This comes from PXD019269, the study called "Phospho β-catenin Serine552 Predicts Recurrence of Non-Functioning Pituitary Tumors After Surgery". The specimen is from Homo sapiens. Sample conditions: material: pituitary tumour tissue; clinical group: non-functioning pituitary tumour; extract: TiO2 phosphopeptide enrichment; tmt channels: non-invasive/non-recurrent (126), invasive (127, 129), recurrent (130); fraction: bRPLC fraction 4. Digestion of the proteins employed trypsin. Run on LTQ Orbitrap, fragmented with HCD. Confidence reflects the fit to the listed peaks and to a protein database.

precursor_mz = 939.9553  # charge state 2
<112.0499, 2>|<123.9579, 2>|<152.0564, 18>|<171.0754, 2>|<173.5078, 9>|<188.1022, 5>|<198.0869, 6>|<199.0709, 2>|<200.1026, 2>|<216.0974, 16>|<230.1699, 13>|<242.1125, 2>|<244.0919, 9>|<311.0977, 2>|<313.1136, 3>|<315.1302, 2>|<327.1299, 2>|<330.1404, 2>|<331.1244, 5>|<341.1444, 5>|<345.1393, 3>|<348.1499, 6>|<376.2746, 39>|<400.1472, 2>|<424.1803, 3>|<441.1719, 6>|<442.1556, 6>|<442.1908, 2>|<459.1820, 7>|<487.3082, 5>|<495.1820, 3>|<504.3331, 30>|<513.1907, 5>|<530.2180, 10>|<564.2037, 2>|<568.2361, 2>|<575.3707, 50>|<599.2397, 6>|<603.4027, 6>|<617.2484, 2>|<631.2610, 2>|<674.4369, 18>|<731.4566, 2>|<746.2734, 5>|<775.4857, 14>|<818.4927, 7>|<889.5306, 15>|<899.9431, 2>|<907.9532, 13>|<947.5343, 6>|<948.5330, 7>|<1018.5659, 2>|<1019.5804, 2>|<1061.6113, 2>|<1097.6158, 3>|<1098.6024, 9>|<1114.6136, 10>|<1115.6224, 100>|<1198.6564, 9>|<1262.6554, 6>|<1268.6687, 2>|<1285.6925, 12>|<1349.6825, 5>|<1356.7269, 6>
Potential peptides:
* NTDQASM[+15.9949]PENTVAQK[+229.1629] (almost certain)
PTMs: oxidation on M7 and a TMT 6/10/11-plex tag on K15
Formula: C73[13C]4H128N21[15N]O30S
Matched intensity: 81%
Bonds covered: 13 of 14
Source protein: Myosin-10 (MYH10, P35580)
Position in protein: 366-380
Protein's organism: Homo sapiens
Precursor neutral mass: 1877.896 Da
Peak labels:
188.1022,a2
198.0869,b2-H2O
199.0709,b2-NH3
200.1026,internal QA
216.0974,b2
230.1699,whole tag
244.0919,internal DQ
313.1136,b3-H2O
315.1302,internal DQA
327.1299,internal TDQ-H2O
331.1244,b3
341.1444,internal PEN
345.1393,internal TDQ
376.2746,y1
441.1719,b4-H2O
442.1556,b4-NH3
442.1908,internal PENT
459.1820,b4
487.3082,y2-NH3
504.3331,y2
513.1907,b5-NH3
530.2180,b5
575.3707,y3
599.2397,b6-H2O
617.2484,b6
674.4369,y4
746.2734,b7-H2O
775.4857,y5
889.5306,y6
907.9532,prec-CH4SO²⁺
1018.5659,y7
1097.6158,y8-H2O
1098.6024,y8-NH3
1115.6224,y8
1198.6564,y9-CH4SO
1262.6554,y9
1285.6925,y10-CH4SO
1349.6825,y10
1356.7269,y11-CH4SO